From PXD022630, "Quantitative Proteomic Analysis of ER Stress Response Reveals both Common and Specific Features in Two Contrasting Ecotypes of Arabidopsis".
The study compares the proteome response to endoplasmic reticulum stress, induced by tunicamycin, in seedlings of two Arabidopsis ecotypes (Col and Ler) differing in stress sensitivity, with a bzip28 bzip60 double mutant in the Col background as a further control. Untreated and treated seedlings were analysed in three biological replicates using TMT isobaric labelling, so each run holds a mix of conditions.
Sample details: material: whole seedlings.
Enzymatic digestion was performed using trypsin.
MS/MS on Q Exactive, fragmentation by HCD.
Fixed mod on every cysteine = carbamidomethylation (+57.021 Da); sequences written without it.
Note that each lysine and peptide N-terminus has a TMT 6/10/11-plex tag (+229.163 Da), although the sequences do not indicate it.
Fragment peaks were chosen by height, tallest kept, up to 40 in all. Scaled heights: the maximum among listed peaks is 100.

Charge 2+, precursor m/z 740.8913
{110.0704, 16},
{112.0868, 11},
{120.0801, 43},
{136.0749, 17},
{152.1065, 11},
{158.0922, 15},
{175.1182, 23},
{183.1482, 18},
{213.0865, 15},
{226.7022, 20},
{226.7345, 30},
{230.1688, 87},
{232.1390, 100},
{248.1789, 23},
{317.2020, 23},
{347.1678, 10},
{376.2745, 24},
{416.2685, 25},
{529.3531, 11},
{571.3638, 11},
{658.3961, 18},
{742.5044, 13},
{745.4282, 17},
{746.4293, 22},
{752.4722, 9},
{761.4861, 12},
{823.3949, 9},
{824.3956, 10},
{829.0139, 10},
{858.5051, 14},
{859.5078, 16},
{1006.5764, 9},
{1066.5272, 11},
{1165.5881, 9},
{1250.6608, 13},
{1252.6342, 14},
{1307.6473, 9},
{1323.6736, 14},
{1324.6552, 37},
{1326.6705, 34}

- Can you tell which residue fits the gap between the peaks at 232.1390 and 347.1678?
  Spacing 115.0288 -> aspartate (D), residue mass 115.0269.

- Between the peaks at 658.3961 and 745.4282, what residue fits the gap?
  A difference of 87.0321 is observed; it matches serine (S), residue mass 87.0320.

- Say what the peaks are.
  y1 175.12
y2 232.14
y3 347.17
y7 823.39
b1 317.20
b2 416.27
b3 529.35
b4 658.40
b5 745.43
b6 858.51
y1-NH3 158.09
imm. R-NH3 112.09
imm. F 120.08
whole tag 230.17

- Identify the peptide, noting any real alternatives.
  SVIESLFEDGR 0.99

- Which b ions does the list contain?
  b1, b2, b3, b4, b5 and b6.

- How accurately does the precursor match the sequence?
  The calculated m/z is 740.8959, so the error is -6.2 ppm.

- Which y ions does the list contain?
  y1, y2, y3 and y7.

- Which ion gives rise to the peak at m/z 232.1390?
  m/z 232.1390 is assigned as y2, that is, the last 2 residues (GR), charge 1+.